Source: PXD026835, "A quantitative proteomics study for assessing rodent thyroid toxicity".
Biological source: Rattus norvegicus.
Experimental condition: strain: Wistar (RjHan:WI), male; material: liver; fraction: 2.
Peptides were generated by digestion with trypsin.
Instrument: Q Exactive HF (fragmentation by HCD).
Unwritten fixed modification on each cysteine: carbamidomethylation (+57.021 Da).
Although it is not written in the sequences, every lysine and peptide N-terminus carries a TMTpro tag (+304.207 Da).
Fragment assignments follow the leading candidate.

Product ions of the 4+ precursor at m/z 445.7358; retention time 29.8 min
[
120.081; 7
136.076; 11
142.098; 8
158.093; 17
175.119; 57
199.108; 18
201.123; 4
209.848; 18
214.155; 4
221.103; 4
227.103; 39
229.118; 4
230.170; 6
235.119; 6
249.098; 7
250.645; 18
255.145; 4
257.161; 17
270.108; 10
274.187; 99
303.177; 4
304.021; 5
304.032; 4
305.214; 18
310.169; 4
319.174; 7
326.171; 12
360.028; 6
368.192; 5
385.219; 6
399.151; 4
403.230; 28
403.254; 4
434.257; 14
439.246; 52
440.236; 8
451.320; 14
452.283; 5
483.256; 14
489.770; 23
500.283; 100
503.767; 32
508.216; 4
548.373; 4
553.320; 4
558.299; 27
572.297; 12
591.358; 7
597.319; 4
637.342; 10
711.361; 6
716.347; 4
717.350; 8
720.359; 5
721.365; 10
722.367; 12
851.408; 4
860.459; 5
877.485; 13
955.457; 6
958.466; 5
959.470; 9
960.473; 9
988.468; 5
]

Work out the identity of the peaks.
| m/z | ion |
|---|---|
| 175.119 | y1 +R |
| 274.187 | y2 +V |
| 403.230 | y3 +E |
| 500.283 | y4 +P |
| 250.645 | y4++ |
| 637.342 | y5 +H |
| 319.174 | y5++ |
| 452.283 | b1 +F |
| 877.485 | b5 |
| 439.246 | b5++ |
| 503.767 | b6++ +E |
| 572.297 | b7++ +H |
| 158.093 | y1-NH3 |
| 257.161 | y2-NH3 |
| 385.219 | y3-H2O |
| 483.256 | y4-NH3 |
| 310.169 | y5-H2O++ |
| 591.358 | b2-NH3 |
| 860.459 | b5-NH3 |
| 199.108 | int PE-CO |
| 201.123 | int EV-CO |
| 227.103 | int PE |
| 229.118 | int EV |
| 235.119 | int HP |
| 270.108 | int PGD |
| 326.171 | int PEV |
| 399.151 | int PGDE |
| 120.081 | immonium F |
| 305.214 | cleaved tag |

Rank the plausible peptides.
1. FRPGDEHHPEVR - 0.99

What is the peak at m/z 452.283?
Peak m/z 452.283 -> b1: the first residue (F), charge 1+.